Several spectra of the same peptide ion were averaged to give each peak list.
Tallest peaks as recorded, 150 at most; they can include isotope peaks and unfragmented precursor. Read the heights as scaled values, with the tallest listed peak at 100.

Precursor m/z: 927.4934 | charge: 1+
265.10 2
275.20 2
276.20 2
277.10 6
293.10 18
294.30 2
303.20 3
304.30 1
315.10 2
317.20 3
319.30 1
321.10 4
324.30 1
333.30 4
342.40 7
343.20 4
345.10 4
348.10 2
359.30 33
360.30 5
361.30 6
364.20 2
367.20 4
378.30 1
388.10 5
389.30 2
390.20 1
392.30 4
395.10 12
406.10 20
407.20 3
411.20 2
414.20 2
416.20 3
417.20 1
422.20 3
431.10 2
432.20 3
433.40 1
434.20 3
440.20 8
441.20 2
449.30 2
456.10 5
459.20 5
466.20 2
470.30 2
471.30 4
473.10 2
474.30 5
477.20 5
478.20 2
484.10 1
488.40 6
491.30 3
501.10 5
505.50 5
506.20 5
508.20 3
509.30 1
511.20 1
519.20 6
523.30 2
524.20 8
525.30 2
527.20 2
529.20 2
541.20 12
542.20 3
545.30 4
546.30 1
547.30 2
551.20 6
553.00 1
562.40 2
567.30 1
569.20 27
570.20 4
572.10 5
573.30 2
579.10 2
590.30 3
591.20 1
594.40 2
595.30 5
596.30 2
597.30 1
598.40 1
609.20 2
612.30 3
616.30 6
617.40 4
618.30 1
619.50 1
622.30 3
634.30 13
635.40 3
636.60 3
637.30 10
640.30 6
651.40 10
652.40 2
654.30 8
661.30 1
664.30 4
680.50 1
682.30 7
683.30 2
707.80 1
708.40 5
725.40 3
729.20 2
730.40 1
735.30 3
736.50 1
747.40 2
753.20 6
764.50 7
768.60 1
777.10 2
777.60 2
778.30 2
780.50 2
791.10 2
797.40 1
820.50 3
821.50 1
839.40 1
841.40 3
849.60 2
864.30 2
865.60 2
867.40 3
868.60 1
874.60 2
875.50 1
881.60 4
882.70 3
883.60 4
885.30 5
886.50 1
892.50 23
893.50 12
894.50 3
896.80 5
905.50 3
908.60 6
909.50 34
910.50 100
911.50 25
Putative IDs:
1. YLYEIAR: confident
Mods: none
Calculated monoisotopic mass: 926.4862 Da
Share of listed intensity explained: 33%
Bonds covered: 2 of 6
Source protein: Albumin (ALB, P02768)
Protein's organism: Homo sapiens
Interpreted peaks: 359.30 is y3, 360.30 is y3 M+1, 541.20 is a4, 569.20 is b4, 570.20 is b4 M+1, 634.30 is y5-NH3, 635.40 is y5-NH3 M+1, 651.40 is y5, 652.40 is y5 M+1, 909.50 is prec-H2O, 910.50 is prec-NH3

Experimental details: Material from Homo sapiens was analysed. Peptides were fragmented with CID. MS2 resolution: low (0.5 m/z tolerance).